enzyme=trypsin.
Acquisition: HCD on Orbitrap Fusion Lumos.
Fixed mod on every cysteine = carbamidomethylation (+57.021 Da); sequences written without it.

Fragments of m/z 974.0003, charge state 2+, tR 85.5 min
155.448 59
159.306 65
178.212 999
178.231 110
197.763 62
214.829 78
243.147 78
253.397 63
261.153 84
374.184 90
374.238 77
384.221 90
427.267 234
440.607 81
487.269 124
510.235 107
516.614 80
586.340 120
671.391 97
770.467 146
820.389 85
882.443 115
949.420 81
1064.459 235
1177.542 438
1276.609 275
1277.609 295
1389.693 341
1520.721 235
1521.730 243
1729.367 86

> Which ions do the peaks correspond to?
243.15	y2-H2O
261.15	y2
374.18	internal K[+114.0429]M
374.24	y3
427.27	b3
487.27	y4-H2O
586.34	internal K[+114.0429]MLV
671.39	b5
770.47	b6
820.39	y7
949.42	y8
1064.46	y9
1177.54	y10
1276.61	y11
1277.61	y11 13C
1389.69	y12
1520.72	y13
1521.73	y13 13C

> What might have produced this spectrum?
AIK[+114.0429]MLVLDEADEMLNK
Confidence: 99%

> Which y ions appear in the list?
y2, y3, y7, y8, y9, y10, y11, y12 and y13.

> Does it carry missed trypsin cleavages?
No missed sites.